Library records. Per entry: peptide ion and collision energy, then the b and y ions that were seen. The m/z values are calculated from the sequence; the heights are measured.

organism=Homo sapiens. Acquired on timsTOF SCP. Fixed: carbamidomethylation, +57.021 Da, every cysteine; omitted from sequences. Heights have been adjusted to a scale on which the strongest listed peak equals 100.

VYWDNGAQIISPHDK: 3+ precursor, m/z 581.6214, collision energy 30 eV
262.140 55 y2
348.687 83 y6++
399.199 58 y3
405.229 100 y7++
469.259 66 y8++
496.251 81 y4
564.245 33 b4
583.283 85 y5
590.309 69 y11++
647.823 68 y12++
696.367 86 y6
735.310 41 b6
741.362 8 b13++
798.876 36 b14++
806.347 49 b7
809.452 36 y7
822.394 79 y14++
934.405 51 b8
937.510 55 y8
1008.547 27 y9
1065.569 53 y10
1294.639 24 y12

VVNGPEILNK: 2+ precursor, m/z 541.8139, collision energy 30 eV
261.156 35 y2
313.187 32 b3
370.208 16 b4
374.240 70 y3
487.324 44 y4
596.304 26 b6
616.366 23 y5
709.388 21 b7
713.419 95 y6
770.441 31 y7
884.484 100 y8
936.515 22 b9
983.552 20 y9

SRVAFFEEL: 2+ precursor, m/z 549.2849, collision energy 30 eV
261.145 100 y2
414.246 63 b4
561.314 37 b5
708.383 68 b6
837.425 50 b7
966.468 53 b8